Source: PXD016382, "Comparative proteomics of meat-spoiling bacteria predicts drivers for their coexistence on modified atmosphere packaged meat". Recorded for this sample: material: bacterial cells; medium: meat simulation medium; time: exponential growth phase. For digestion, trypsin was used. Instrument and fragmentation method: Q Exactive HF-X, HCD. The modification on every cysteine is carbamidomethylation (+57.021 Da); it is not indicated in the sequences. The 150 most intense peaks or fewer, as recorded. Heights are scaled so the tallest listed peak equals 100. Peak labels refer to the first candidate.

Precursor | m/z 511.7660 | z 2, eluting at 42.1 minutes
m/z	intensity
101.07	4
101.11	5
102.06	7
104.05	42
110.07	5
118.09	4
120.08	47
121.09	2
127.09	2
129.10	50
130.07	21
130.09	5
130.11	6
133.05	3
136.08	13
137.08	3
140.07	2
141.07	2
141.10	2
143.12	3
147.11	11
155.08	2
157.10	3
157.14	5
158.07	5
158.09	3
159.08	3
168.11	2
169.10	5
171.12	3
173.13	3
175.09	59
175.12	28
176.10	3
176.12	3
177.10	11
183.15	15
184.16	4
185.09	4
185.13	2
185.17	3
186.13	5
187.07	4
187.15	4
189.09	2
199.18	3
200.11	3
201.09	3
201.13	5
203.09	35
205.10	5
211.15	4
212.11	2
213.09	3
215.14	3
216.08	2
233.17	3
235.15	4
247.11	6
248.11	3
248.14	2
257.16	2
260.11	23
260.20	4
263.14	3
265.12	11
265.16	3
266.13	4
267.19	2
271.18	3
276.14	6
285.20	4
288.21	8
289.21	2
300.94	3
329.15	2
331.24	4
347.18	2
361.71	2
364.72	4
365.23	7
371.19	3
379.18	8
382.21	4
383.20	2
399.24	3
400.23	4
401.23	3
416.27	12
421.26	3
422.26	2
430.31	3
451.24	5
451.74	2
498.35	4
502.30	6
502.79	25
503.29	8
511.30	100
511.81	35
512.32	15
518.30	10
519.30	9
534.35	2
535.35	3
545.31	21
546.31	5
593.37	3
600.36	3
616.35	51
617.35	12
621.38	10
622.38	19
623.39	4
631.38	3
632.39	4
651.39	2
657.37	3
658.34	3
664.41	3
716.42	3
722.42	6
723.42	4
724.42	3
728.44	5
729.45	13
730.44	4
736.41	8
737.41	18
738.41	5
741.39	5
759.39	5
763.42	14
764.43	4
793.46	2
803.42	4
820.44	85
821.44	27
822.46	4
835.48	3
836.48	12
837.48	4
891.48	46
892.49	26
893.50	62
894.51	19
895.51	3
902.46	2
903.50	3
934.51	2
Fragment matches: 175.12 y1 +R; 288.21 y2 +L; 416.27 y3 +Q; 545.31 y4 +E; 616.35 y5 +A; 763.42 y6 +F; 382.21 y6++; 820.44 y7 +G; 891.48 y8 +A; 203.09 b2 +MA; 260.11 b3 +G; 158.09 y1-NH3; 271.18 y2-NH3; 399.24 y3-NH3; 803.42 y7-NH3; 175.09 a2; 177.10 internal GF-CO; 201.09 internal AE; 205.10 internal GF; 276.14 internal AGF; 329.15 internal AEQ; 347.18 internal AGFA; 101.07 Imm-Q; 102.06 Imm-E; 104.05 Imm-M; 120.08 Imm-F; 121.09 Imm-F M+1; 176.10 a2 M+1; 176.12 y1 M+1; 289.21 y2 M+1; 546.31 y4 M+1; 617.35 y5 M+1; 764.43 y6 M+1; 821.44 y7 M+1; 892.49 y8 M+1
Best match: MAGFAEQLR (confident, 99%)
Modifications: none | Calculated monoisotopic mass: 1021.5015 Da | Error: +15.6 ppm | Intensity explained: 43% | Bonds covered: 8 of 8 | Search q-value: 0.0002 | Protein: Glutamate-1-semialdehyde 2,1-aminomutase (hemL, A0AAW9JTK6) | Observed mass: 1021.517 Da